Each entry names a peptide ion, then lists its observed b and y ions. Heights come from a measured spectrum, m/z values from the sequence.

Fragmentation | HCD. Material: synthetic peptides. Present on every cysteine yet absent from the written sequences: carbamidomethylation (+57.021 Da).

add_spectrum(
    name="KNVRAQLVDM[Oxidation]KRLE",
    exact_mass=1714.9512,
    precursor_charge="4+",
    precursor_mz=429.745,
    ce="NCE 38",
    peaks={148.060: (63, "y1"), 243.145: (3, "b2"), 261.145: (11, "y2"), 273.174: (14, "y4^2"), 342.214: (6, "b3"), 346.692: (53, "y5^2"), 349.209: (21, "b6^2"), 404.205: (5, "y6^2"), 405.751: (23, "b7^2"), 417.246: (100, "y3"), 453.739: (3, "y7^2"), 455.285: (24, "b8^2"), 491.945: (3, "y12^3"), 498.315: (4, "b4"), 510.281: (7, "y8^2"), 512.799: (8, "b9^2"), 529.959: (4, "y13^3"), 545.341: (79, "y4"), 692.376: (12, "y5"), 697.410: (21, "b6"), 807.403: (23, "y6"), 810.494: (13, "b7"), 906.471: (10, "y7")}
)

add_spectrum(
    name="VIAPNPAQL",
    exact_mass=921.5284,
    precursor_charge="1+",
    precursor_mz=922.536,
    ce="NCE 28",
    peaks={213.160: (3, "b2"), 260.160: (6, "y2"), 284.197: (3, "b3"), 331.198: (1, "y3"), 381.250: (1, "b4"), 428.250: (75, "y4"), 495.293: (8, "b5"), 542.293: (6, "y5"), 592.345: (3, "b6"), 639.346: (100, "y6"), 663.382: (12, "b7"), 710.383: (37, "y7"), 791.441: (14, "b8"), 823.467: (1, "y8")}
)

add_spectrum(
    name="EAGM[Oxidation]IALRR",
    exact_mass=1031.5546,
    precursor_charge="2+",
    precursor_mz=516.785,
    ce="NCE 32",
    peaks={175.119: (100, "y1"), 201.087: (14, "b2"), 258.108: (17, "b3"), 258.174: (4, "y4^2"), 314.716: (10, "y5^2"), 331.220: (7, "y2"), 388.234: (6, "y6^2"), 405.144: (11, "b4"), 416.745: (24, "y7^2"), 444.304: (9, "y3"), 452.263: (44, "y8^2"), 515.341: (27, "y4"), 628.425: (13, "y5"), 832.482: (6, "y7"), 858.450: (15, "b8")}
)

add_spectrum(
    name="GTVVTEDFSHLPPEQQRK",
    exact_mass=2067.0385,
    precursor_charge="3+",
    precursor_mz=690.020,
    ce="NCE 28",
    peaks={147.113: (1, "y1"), 159.076: (8, "b2"), 258.145: (11, "b3"), 357.213: (8, "b4"), 393.217: (1, "y6^2"), 441.743: (15, "y7^2"), 458.261: (3, "b5"), 559.331: (1, "y4"), 566.815: (2, "y9^2"), 610.331: (3, "y10^2"), 683.865: (9, "y11^2"), 690.843: (19, "b13^2"), 741.378: (10, "y12^2"), 785.426: (6, "y6"), 805.900: (21, "y13^2"), 856.424: (100, "y14^2"), 882.479: (42, "y7"), 905.958: (64, "y15^2"), 955.492: (16, "y16^2"), 995.563: (4, "y8"), 1186.574: (3, "b11")}
)

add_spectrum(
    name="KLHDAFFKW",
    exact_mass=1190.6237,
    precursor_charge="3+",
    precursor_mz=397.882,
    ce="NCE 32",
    peaks={190.126: (13, "b3^2"), 205.097: (46, "y1"), 240.634: (6, "y3^2"), 242.186: (8, "b2"), 247.640: (38, "b4^2"), 283.158: (6, "b5^2"), 314.168: (5, "y4^2"), 333.192: (100, "y2"), 356.692: (6, "b6^2"), 379.245: (24, "b3"), 407.200: (6, "y6^2"), 475.730: (14, "y7^2"), 480.261: (36, "y3"), 494.272: (24, "b4"), 494.274: (24, "b8^2"), 532.272: (4, "y8^2"), 565.309: (20, "b5"), 627.329: (20, "y4"), 698.366: (5, "y5"), 712.378: (13, "b6"), 813.393: (6, "y6"), 859.446: (8, "b7")}
)

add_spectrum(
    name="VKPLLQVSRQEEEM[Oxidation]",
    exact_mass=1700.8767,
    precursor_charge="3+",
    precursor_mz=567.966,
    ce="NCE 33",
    peaks={166.053: (100, "y1"), 228.171: (36, "b2"), 276.199: (2, "b5^2"), 295.096: (10, "y2"), 340.229: (4, "b6^2"), 389.763: (1, "b7^2"), 424.138: (1, "y3"), 438.307: (2, "b4"), 511.329: (1, "b9^2"), 512.224: (1, "y8^2"), 575.359: (2, "b10^2"), 639.880: (6, "b11^2"), 679.450: (6, "b6"), 681.240: (1, "y5"), 704.401: (11, "b12^2"), 737.864: (8, "y12^2"), 768.923: (8, "b13^2"), 778.519: (1, "b7"), 801.911: (2, "y13^2"), 837.341: (4, "y6"), 924.373: (15, "y7"), 1021.652: (1, "b9"), 1023.441: (9, "y8"), 1151.500: (5, "y9"), 1264.584: (5, "y10"), 1377.668: (1, "y11")}
)

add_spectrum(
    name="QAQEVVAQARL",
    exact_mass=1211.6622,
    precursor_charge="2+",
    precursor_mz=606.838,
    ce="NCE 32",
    peaks={132.102: (1, "y1"), 200.103: (21, "b2"), 288.203: (6, "y2"), 328.162: (11, "b3"), 329.206: (1, "y6^2"), 359.240: (12, "y3"), 457.204: (6, "b4"), 487.299: (18, "y4"), 507.291: (1, "y9^2"), 541.291: (15, "b10^2"), 556.273: (4, "b5"), 558.336: (73, "y5"), 655.341: (1, "b6"), 657.404: (100, "y6"), 756.473: (51, "y7"), 885.515: (46, "y8"), 1013.574: (41, "y9"), 1084.611: (8, "y10")}
)

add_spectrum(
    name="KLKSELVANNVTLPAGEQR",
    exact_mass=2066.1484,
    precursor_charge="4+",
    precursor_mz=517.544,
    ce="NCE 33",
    peaks={175.119: (10, "y1"), 242.186: (3, "b2"), 293.682: (1, "b5^2"), 303.178: (14, "y2"), 329.169: (71, "y6^2"), 350.224: (2, "b6^2"), 366.549: (2, "b10^3"), 370.281: (2, "b3"), 385.711: (2, "y7^2"), 399.571: (1, "b11^3"), 399.758: (5, "b7^2"), 432.220: (1, "y3"), 433.254: (3, "b12^3"), 435.276: (5, "b8^2"), 457.313: (1, "b4"), 489.242: (20, "y4"), 492.298: (12, "b9^2"), 549.319: (37, "b10^2"), 560.279: (24, "y5"), 586.356: (3, "b5"), 598.854: (5, "b11^2"), 609.330: (1, "y17^3"), 649.377: (4, "b12^2"), 657.331: (100, "y6"), 699.440: (5, "b6"), 705.919: (1, "b13^2"), 770.416: (8, "y7"), 798.508: (6, "b7"), 869.545: (3, "b8"), 871.463: (13, "y8"), 983.588: (2, "b9"), 1097.631: (2, "b10")}
)

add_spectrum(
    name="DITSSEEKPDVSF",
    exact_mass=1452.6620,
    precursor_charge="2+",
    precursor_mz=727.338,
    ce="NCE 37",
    peaks={166.086: (100, "y1"), 229.118: (92, "b2"), 253.118: (81, "y2"), 330.166: (30, "b3"), 352.187: (4, "y3"), 417.198: (5, "b4"), 564.266: (47, "y5"), 633.273: (2, "b6"), 692.361: (21, "y6"), 821.404: (10, "y7"), 950.447: (6, "y8"), 1037.479: (9, "y9"), 1102.490: (6, "b10"), 1124.511: (6, "y10"), 1201.558: (2, "b11"), 1225.558: (6, "y11")}
)

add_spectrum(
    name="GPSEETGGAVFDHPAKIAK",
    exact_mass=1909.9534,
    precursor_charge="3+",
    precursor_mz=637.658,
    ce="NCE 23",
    peaks={147.113: (2, "y1"), 155.081: (19, "b2"), 218.150: (2, "y2"), 242.114: (18, "b3"), 371.156: (14, "b4"), 382.742: (12, "y7^2"), 500.199: (16, "b5"), 513.790: (6, "y9^2"), 563.324: (4, "y10^2"), 598.843: (2, "y11^2"), 601.246: (10, "b6"), 627.354: (12, "y12^2"), 642.778: (6, "b13^2"), 655.864: (60, "y13^2"), 658.268: (2, "b7"), 706.388: (100, "y14^2"), 764.478: (4, "y7"), 770.910: (86, "y15^2"), 790.871: (1, "b16^2"), 835.431: (49, "y16^2"), 878.947: (91, "y17^2"), 882.931: (6, "b18^2"), 885.395: (1, "b10"), 1026.573: (3, "y9"), 1147.490: (5, "b12")}
)

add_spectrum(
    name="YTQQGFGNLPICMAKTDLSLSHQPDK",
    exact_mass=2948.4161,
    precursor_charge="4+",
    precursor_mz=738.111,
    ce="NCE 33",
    peaks={147.113: (33, "y1"), 244.129: (5, "y4^2"), 262.140: (15, "y2"), 265.118: (18, "b2"), 312.659: (6, "y5^2"), 342.186: (7, "y9^3"), 356.175: (7, "y6^2"), 359.193: (100, "y3"), 393.177: (6, "b3"), 487.251: (11, "y4"), 512.775: (9, "y9^2"), 521.235: (13, "b4"), 578.257: (9, "b5"), 624.310: (23, "y5"), 647.657: (29, "y17^3"), 684.859: (7, "y12^2"), 685.352: (14, "y18^3"), 711.342: (42, "y6"), 720.378: (20, "y13^2"), 723.366: (8, "y19^3"), 742.373: (5, "y20^3"), 785.898: (12, "y14^2"), 810.403: (9, "y22^3"), 824.426: (20, "y7"), 864.418: (7, "b23^3"), 865.914: (51, "y15^2"), 911.458: (34, "y8"), 922.456: (21, "y16^2"), 970.982: (96, "y17^2"), 1009.474: (12, "b9"), 1024.542: (21, "y9"), 1027.524: (17, "y18^2"), 1113.056: (9, "y20^2"), 1139.569: (18, "y10"), 1240.617: (26, "y11"), 1368.712: (13, "y12"), 1439.749: (10, "y13"), 1570.789: (6, "y14")}
)

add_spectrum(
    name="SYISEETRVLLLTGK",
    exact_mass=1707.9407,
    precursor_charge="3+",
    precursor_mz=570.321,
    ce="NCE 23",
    peaks={147.113: (1, "y1"), 204.134: (1, "y2"), 251.103: (25, "b2"), 305.182: (1, "y3"), 364.187: (5, "b3"), 418.266: (1, "y4"), 451.219: (1, "b4"), 483.730: (1, "b8^2"), 500.829: (2, "y9^2"), 531.350: (2, "y5"), 533.264: (1, "b9^2"), 565.351: (2, "y10^2"), 629.872: (6, "y11^2"), 644.434: (1, "y6"), 673.388: (62, "y12^2"), 729.930: (100, "y13^2"), 743.503: (1, "y7"), 811.462: (2, "y14^2"), 966.453: (1, "b8"), 1065.521: (1, "b9")}
)

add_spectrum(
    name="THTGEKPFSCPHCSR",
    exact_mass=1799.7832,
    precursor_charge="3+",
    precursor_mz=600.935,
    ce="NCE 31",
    peaks={175.119: (4, "y1"), 239.114: (100, "b2"), 262.151: (4, "y2"), 280.124: (5, "y4^2"), 328.650: (22, "y5^2"), 340.162: (16, "b3"), 376.190: (2, "b7^2"), 408.666: (4, "y6^2"), 422.182: (11, "y3"), 449.725: (2, "b8^2"), 452.182: (2, "y7^2"), 525.716: (1, "y8^2"), 526.226: (7, "b5"), 559.241: (12, "y4"), 573.256: (3, "b10^2"), 574.242: (26, "y9^2"), 638.290: (19, "y10^2"), 654.321: (3, "b6"), 656.293: (54, "y5"), 702.811: (2, "y11^2"), 731.322: (36, "y12^2"), 781.846: (96, "y13^2"), 816.324: (13, "y6"), 850.375: (2, "y14^2"), 903.356: (18, "y7"), 1050.424: (8, "y8"), 1145.504: (2, "b10"), 1147.477: (53, "y9")}
)

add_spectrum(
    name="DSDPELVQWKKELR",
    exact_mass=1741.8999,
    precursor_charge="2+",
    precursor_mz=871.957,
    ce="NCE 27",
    peaks={175.119: (5, "y1"), 203.066: (1, "b2"), 288.203: (10, "y2"), 318.093: (1, "b3"), 415.146: (1, "b4"), 417.246: (4, "y3"), 543.825: (1, "y8^2"), 544.189: (4, "b5"), 545.341: (6, "y4"), 600.367: (6, "y9^2"), 657.273: (7, "b6"), 673.436: (5, "y5"), 713.414: (100, "y11^2"), 756.341: (6, "b7"), 770.928: (8, "y12^2"), 814.444: (16, "y13^2"), 859.515: (8, "y6"), 884.400: (2, "b8"), 987.573: (15, "y7"), 1070.479: (1, "b9"), 1086.642: (10, "y8"), 1199.726: (3, "y9"), 1328.769: (1, "y10"), 1425.821: (1, "y11")}
)